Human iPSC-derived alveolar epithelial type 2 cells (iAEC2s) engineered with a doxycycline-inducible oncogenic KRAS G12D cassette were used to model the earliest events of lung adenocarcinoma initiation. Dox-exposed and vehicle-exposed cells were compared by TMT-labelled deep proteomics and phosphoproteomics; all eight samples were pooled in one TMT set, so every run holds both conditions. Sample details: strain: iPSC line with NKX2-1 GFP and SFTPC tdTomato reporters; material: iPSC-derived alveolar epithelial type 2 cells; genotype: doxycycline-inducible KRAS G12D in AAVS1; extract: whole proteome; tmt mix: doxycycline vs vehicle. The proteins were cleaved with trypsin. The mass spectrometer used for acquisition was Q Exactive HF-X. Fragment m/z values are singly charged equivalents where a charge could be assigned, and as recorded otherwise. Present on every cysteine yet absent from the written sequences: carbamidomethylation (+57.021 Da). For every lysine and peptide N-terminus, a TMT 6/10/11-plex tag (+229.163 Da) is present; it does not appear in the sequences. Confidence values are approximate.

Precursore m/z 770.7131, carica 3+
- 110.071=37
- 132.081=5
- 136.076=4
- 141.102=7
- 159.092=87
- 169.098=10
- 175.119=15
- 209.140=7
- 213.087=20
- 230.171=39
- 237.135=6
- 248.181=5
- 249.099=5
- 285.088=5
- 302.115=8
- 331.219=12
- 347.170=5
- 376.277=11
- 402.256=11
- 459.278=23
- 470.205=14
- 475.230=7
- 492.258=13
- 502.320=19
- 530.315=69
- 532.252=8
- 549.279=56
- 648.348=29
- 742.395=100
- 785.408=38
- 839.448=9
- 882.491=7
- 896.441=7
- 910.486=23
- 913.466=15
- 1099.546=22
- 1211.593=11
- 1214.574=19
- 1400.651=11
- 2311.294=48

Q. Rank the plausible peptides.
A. TAGAPDPAWDWQHVGPGYR
Estimated confidence: 0.99

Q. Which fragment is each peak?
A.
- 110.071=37 immonium H
- 132.081=5 ?
- 136.076=4 immonium Y
- 141.102=7 int AP-CO
- 159.092=87 immonium W
- 169.098=10 int AP
- 175.119=15 y1
- 209.140=7 int HV-CO
- 213.087=20 int PD
- 230.171=39 whole tag
- 237.135=6 int HV
- 248.181=5 ?
- 249.099=5 ?
- 285.088=5 ?
- 302.115=8 int WD
- 331.219=12 b1
- 347.170=5 ?
- 376.277=11 ?
- 402.256=11 b2
- 459.278=23 b3
- 470.205=14 int DPAW
- 475.230=7 y4-NH3
- 492.258=13 y4
- 502.320=19 a4
- 530.315=69 b4
- 532.252=8 y5-NH3
- 549.279=56 y5
- 648.348=29 y6
- 742.395=100 b6
- 785.408=38 y7
- 839.448=9 b7
- 882.491=7 a8
- 896.441=7 y8-NH3
- 910.486=23 b8
- 913.466=15 y8
- 1099.546=22 y9
- 1211.593=11 b10
- 1214.574=19 y10
- 1400.651=11 y11
- 2311.294=48 ?

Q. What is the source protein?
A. Nucleolar protein 3 (NOL3, O60936), residues 83 to 101.

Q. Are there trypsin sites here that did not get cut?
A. Missed sites: 0.